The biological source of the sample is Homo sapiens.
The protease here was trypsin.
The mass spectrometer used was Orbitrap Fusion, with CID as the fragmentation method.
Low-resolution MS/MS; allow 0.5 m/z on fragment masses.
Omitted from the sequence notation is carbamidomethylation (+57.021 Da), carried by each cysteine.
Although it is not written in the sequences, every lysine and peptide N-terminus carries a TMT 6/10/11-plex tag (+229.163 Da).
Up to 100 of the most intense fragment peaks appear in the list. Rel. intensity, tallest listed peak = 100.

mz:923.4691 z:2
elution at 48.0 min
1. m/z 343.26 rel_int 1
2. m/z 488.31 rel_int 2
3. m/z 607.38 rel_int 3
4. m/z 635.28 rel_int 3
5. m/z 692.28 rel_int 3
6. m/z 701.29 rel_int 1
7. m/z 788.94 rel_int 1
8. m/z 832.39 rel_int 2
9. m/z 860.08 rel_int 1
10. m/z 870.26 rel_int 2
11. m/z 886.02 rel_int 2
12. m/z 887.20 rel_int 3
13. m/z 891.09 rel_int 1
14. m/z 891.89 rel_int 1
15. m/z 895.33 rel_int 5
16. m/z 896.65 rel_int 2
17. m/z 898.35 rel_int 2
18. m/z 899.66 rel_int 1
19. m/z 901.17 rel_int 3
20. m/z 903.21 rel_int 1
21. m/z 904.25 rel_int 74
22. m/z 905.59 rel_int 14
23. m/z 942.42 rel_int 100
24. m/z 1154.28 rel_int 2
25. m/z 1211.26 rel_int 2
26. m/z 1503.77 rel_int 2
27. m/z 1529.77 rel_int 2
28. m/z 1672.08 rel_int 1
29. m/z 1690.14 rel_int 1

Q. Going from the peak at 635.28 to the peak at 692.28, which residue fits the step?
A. For a gap of 57.00, the match is glycine (G), with residue mass 57.02.

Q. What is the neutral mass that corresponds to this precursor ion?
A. Multiplying (m/z − 1.00728) by 2 gives a neutral mass of 1844.924 Da.

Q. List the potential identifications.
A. SGGGFGPDPGSGTTVPAR - 99%

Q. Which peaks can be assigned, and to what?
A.
mz,ion
607.38,a5
635.28,b5
692.28,b6
701.29,y7
887.20,b8-NH3
904.25,b8
942.42,y10
1503.77,b15